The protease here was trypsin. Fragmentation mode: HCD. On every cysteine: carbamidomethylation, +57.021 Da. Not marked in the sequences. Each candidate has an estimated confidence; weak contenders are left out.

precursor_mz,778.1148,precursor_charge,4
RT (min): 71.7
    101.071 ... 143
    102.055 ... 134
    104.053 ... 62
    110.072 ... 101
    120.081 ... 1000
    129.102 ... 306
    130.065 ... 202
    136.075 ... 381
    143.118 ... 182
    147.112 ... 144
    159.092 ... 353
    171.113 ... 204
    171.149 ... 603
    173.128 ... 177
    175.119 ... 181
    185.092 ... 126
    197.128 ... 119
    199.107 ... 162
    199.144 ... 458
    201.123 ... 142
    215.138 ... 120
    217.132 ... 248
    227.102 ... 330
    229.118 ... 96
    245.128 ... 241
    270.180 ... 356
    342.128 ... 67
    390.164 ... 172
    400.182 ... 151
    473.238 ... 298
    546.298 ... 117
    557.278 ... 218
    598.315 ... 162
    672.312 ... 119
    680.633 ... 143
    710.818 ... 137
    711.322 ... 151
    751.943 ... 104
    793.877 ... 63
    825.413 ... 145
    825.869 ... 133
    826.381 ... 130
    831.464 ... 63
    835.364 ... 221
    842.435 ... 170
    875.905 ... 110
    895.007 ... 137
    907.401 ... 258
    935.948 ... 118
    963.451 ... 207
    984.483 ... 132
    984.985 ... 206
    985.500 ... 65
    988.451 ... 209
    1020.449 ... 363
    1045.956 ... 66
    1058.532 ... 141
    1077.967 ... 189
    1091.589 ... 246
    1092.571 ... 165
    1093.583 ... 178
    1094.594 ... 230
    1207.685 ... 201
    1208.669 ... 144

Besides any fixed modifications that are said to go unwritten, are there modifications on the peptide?
Yes, the peptide bears oxidation on M17.

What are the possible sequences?
- VVAVNDPFIDPEYMVYM[Oxidation]FKYDSTHGR	highly likely

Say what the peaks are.
y1	175.119
y5	557.278
y6	672.312
y7	835.364
y8	963.451
y11^2+	710.818
y13^2+	825.869
y14^2+	907.401
y16^2+	1020.449
y16^3+	680.633
y17^2+	1077.967
b2	199.144
b3	270.180
b6	598.315
b8	842.435
y8-H2O^2+	473.238
y16-CH4SO^2+	988.451
y17-CH4SO^2+	1045.956
b8-NH3	825.413
a2	171.149
internal-VA-CO	143.118
internal-VA	171.113
internal-PE-CO	199.107
internal-ID-CO	201.123
internal-PF-CO	217.132
internal-PE	227.102
internal-ID	229.118
internal-PF	245.128
internal-DPE	342.128
internal-PEY	390.164
internal-AVND	400.182
E immonium	102.055
M immonium	104.053
H immonium	110.072
F immonium	120.081
Y immonium	136.075
y11^2+ isotope	711.322